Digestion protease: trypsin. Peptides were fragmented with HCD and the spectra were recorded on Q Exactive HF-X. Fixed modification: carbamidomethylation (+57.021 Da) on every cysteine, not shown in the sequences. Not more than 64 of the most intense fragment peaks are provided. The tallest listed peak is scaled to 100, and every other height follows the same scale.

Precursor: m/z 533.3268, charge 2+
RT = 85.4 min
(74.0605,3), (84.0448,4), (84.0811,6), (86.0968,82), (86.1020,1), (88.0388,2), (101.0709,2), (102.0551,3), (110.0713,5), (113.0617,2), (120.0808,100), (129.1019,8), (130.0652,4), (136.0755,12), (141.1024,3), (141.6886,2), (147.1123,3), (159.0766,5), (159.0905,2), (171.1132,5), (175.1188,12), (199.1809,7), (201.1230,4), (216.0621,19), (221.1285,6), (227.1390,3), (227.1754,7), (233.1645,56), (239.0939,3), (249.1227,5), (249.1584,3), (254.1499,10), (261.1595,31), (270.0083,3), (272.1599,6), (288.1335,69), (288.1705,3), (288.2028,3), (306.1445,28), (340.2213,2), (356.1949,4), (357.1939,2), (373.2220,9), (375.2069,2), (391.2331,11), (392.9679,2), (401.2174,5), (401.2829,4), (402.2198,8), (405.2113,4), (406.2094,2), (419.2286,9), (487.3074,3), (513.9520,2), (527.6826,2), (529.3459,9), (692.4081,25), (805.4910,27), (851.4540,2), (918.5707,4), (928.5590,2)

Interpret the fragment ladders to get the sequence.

The precursor sits at m/z 533.3268 with charge 2+, so the neutral mass is 1064.639 Da.

y ladder (C-terminus first), start = water + proton (19.018):
y1 175.1188: +156.1010 = R
y2 288.2028: +113.0840 = L/I
y3 401.2829: +113.0801 = L/I
y4 529.3459: +128.0630 = Q
y5 692.4081: +163.0622 = Y
y6 805.4910: +113.0829 = L/I
y7 918.5707: +113.0797 = L/I
Difference between MH+ and the last y ion: 147.08 = F

Calculated mass 1064.638 Da; matched peptide FLIYQILR. Note that the steps do not separate L from I.

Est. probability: 0.98
Assignments: 84.0448 Q-NH3 immonium | 86.0968 L/I immonium | 101.0709 Q immonium | 120.0808 F immonium | 136.0755 Y immonium | 175.1188 y1 | 199.1809 internal-LI-CO | 227.1754 internal-LI | 233.1645 a2 | 261.1595 b2 | 288.2028 y2 | 401.2829 y3 | 405.2113 internal-IYQ | 529.3459 y4 | 692.4081 y5 | 805.4910 y6 | 918.5707 y7